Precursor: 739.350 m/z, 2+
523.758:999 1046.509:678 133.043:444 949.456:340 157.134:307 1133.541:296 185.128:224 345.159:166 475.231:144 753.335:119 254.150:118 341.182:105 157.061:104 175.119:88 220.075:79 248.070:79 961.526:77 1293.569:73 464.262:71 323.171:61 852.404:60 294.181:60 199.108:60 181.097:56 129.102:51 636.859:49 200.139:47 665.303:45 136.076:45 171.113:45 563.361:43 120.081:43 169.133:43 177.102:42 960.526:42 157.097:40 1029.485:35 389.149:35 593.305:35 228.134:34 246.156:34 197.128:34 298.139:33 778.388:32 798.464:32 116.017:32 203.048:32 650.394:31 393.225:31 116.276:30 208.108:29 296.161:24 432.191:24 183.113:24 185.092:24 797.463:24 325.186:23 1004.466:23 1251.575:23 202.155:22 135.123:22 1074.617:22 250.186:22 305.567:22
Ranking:
  ALC[+57.0215]SPPVC[+57.0215]EAFAR (high)
Formula: C63H100N18O19S2 | Matched intensity: 75% | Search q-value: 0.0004 | Organism: Mus musculus | Observed mass: 1476.685 Da
Annotation:
* 120.081 = F immonium
* 133.043 = C(cam) immonium
* 157.097 = int(SP-CO)
* 157.134 = a2
* 169.133 = int(PV-CO)
* 175.119 = y1
* 185.092 = int(SP)
* 185.128 = b2
* 197.128 = int(PV)
* 220.075 = int(C[+57.0215]S-CO)
* 246.156 = y2
* 248.070 = int(C[+57.0215]S)
* 294.181 = int(PPV)
* 345.159 = b3
* 389.149 = int(VC[+57.0215]E)
* 393.225 = y3
* 432.191 = b4
* 464.262 = y4
* 475.231 = y8^2+
* 523.758 = y9^2+
* 593.305 = y5
* 753.335 = y6
* 852.404 = y7
* 949.456 = y8
* 1029.485 = y9-NH3
* 1046.509 = y9
* 1133.541 = y10
* 1293.569 = y11

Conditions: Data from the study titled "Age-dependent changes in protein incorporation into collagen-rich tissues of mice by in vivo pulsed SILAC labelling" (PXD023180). The sample under study is from Mus musculus. Experimental condition: treatment: pulsed SILAC heavy lysine diet. Protein digestion was performed with trypsin. Fragmentation technique: HCD.